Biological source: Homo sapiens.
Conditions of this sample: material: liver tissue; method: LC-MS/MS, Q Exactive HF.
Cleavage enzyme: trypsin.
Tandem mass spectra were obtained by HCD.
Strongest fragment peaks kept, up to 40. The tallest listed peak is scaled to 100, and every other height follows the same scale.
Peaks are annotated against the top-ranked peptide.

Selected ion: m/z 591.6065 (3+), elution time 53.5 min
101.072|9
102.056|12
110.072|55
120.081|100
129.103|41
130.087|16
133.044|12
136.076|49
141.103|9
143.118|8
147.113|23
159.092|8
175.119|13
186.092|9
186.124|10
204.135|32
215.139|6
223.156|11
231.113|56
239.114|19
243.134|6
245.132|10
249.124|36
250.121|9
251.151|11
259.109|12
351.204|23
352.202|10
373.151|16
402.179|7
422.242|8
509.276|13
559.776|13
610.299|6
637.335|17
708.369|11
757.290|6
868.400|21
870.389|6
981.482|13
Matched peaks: a1 (102.06), imm. H (110.07), imm. F (120.08), y1-H2O (129.10), y1-NH3 (130.09), imm. C(cam) (133.04), imm. Y (136.08), y1 (147.11), y2-H2O (186.12), y2 (204.14), internal HI-CO (223.16), internal TH (239.11), a2 (249.12), internal HI (251.15), b2-H2O (259.11), y3 (351.20), internal THI (352.20), b3-H2O (373.15), internal YTH (402.18), y4 (422.24), y5 (509.28), y11 2+ (559.78), y12 2+ (610.30), y7 (637.34), y8 (708.37), y9 (868.40), y10 (981.48)
Possible identities:
1. Q[Deamidated]FNYTHIC[Carbamidomethyl]AGASAFGK - 0.70
2. QFN[Deamidated]YTHIC[Carbamidomethyl]AGASAFGK - 0.30
The peaks do not settle the modification site.
Protein's organism: Homo sapiens; Precursor neutral mass: 1771.798 Da